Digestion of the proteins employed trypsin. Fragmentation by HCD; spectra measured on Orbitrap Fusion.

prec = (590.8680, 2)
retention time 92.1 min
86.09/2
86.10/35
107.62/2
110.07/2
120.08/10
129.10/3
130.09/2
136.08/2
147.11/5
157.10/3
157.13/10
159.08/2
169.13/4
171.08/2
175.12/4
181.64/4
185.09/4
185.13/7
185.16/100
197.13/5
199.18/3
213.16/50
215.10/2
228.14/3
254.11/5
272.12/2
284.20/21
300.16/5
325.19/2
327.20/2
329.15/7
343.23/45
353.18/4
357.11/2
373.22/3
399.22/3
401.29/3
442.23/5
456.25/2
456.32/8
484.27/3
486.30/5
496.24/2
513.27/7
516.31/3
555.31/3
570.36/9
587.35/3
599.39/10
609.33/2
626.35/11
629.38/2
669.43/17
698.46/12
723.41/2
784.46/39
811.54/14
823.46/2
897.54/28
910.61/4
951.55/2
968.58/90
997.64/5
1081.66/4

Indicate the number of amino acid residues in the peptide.
Residue count: 11.

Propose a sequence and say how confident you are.
1. VIALDVNLPVK (secure, 99%)

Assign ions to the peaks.
86.10 immonium L/I, 129.10 y1-H2O, 130.09 y1-NH3, 147.11 y1, 157.13 internal IA-CO, 169.13 internal PV-CO, 185.13 internal IA, 185.16 a2, 197.13 internal PV, 213.16 b2, 215.10 internal DV, 228.14 internal NL, 284.20 b3, 300.16 internal ALD, 325.19 internal NLP, 329.15 internal DVN, 343.23 y3, 399.22 internal ALDV, 442.23 internal LDVN, 456.32 y4, 570.36 y5, 669.43 y6, 784.46 y7, 897.54 y8, 951.55 y9-NH3, 968.58 y9, 1081.66 y10

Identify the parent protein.
Sucrose nonfermenting 4-like protein (SNF4, Q944A6), residues 172 to 182; it is shared, with other genes numbering 2.

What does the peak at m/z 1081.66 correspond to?
Assignment for m/z 1081.66: y10, i.e. the last 10 residues (IALDVNLPVK), charge 1+.